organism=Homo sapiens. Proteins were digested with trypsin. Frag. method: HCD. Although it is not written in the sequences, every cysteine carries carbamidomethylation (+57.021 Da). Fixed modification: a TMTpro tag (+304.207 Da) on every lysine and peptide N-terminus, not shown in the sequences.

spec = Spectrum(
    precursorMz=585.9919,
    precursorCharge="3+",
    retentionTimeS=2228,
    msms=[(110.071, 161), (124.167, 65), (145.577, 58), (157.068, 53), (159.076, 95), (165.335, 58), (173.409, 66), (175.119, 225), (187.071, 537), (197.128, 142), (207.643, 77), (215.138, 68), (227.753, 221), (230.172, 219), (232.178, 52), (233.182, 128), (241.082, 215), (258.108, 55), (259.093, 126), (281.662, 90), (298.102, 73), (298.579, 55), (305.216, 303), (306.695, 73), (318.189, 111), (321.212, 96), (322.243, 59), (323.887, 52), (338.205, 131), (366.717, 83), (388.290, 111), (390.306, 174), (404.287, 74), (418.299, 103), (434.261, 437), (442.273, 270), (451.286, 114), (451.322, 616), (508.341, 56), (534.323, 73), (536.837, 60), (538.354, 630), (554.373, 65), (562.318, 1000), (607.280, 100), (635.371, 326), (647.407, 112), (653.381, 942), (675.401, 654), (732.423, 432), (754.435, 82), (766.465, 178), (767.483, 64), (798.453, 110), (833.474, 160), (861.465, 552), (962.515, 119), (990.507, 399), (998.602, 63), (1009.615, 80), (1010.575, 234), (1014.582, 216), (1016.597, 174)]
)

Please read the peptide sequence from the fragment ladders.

The precursor ion (m/z 585.9919, charge 3+) has a neutral mass of 1754.954 Da.

y ladder, read from the C-terminal end, beginning with water plus a proton (19.018):
y1 451.322: +432.304 = K(+304.21)
y2 538.354: +87.032 = S
y3 653.381: +115.027 = D
y4 766.465: +113.084 = L/I
From: last y ion; to: whole peptide (MH+); difference: 989.50 = residues left unassigned

b ladder from the N-terminus, baseline proton = 1.007:
b1 434.261: +433.254 = E with the terminal +304.21
b2 562.318: +128.057 = Q
b3 675.401: +113.083 = L/I
b4 732.423: +57.022 = G
b5 861.465: +129.042 = E
b6 990.507: +129.042 = E

The peptide comes out as EQLGEEIDSK, calculated mass 1754.955 Da. The steps do not tell L from I, so the letters chosen there are not shown by the ladders.

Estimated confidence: 0.99
Fragment annotation:
y1	451.322
y2	538.354
y3	653.381
y4	766.465
b1	434.261
b2	562.318
b3	675.401
b4	732.423
b5	861.465
b6	990.507
y3-H2O	635.371
y3-H2O++	318.189
a2	534.323
a3	647.407
a5	833.474
a6	962.515
int GE-CO	159.076
int GE	187.071
int EE-H2O	241.082
int EE	259.093
whole tag	305.216